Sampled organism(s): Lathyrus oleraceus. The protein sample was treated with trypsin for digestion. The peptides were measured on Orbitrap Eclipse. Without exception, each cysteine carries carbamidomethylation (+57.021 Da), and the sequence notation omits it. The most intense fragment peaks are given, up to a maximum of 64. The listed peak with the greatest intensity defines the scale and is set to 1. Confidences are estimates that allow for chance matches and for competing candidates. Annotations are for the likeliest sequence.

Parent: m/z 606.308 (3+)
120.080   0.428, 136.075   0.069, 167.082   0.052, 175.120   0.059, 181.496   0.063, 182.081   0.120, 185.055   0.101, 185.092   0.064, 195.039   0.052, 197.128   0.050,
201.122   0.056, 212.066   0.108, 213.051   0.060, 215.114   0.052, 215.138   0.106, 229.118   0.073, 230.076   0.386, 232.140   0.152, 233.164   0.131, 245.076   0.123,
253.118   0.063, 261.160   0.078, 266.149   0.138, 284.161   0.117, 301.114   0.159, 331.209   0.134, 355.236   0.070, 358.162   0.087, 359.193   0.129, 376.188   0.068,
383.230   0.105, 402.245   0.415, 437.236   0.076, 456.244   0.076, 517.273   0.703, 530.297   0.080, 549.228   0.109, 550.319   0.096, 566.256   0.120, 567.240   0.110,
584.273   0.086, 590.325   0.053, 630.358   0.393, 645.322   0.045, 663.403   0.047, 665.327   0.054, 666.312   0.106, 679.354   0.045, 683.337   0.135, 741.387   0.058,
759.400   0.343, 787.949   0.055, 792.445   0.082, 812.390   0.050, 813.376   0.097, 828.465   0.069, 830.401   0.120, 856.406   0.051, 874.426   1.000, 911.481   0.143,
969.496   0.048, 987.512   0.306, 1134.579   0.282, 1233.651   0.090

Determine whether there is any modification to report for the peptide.
No, none to report.

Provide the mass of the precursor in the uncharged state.
The calculation (m/z − 1.00728) × 3 returns 1815.902 Da.

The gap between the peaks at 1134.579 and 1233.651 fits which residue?
The residue matching the gap of 99.072 is valine (V), residue mass 99.068.

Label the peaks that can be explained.
y1+ (175.120) | y2+ (232.140) | y3+ (331.209) | y4+ (402.245) | y5+ (517.273) | y6+ (630.358) | y7+ (759.400) | y8+ (874.426) | y9+ (987.512) | y10+ (1134.579) | y11+ (1233.651) | b2+ (230.076) | b3+ (301.114) | b6+ (584.273) | b7+ (683.337) | b8+ (830.401) | y2-NH3+ (215.114) | y7-H2O+ (741.387) | y9-H2O+ (969.496) | b2-H2O+ (212.066) | b2-NH3+ (213.051) | b6-H2O+ (566.256) | b6-NH3+ (567.240) | b7-H2O+ (665.327) | b7-NH3+ (666.312) | b8-H2O+ (812.390) | b8-NH3+ (813.376) | internal PS-H2O (167.082) | internal PS (185.092) | internal ID-CO (201.122) | internal ID (229.118) | internal FI-CO (233.164) | internal DE (245.076) | internal FI (261.160) | internal PSV-H2O (266.149) | internal PSV (284.161) | internal IDE (358.162) | internal FID (376.188) | internal PSVV (383.230) | internal PSVVF (530.297) | imm(F) (120.080)

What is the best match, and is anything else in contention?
{"DNAPSVVFIDELDAVGR": "almost certain"}
Likely interfering peptide: EIPPELILPDNILPDK (3+, m/z 606.01): y3+ (359.193) | b4+ (437.236) | b7+ (792.445) | y8+ (911.481)